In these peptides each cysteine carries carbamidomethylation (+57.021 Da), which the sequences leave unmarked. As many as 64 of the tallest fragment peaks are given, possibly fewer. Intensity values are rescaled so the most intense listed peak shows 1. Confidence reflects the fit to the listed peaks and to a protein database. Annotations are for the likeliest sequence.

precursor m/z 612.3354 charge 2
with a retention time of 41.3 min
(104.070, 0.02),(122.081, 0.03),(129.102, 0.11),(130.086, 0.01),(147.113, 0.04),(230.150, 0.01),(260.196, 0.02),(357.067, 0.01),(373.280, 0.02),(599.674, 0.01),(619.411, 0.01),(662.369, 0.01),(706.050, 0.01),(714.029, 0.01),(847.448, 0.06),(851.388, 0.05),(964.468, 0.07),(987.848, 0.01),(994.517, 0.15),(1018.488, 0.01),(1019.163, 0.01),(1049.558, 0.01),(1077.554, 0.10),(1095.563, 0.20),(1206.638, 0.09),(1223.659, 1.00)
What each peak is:
* 147.113 = y1 +K
* 260.196 = y2 +I
* 373.280 = y3 +L
* 662.369 = y6 +SSD
* 1095.563 = y10
* 851.388 = b8
* 964.468 = b9 +L
* 1077.554 = b10 +I
* 129.102 = y1-18
* 130.086 = y1-17
* 1049.558 = a10
* 1223.659 = parent
Top candidate: KAFSQSSDLIK (strong)
Monoisotopic mass: 1222.6558 Da
Explained intensity: 78%
Bonds covered: 5 of 10
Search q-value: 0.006
Species: Homo sapiens
Precursor neutral mass: 1222.656 Da
Residues the ladder does not order: A2-Q5, S6-D8

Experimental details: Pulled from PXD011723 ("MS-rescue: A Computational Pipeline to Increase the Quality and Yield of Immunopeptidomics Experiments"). Species sampled: Homo sapiens. Note that the peptides were measured with no protease digestion. Tandem mass spectra were obtained on Orbitrap Fusion Lumos.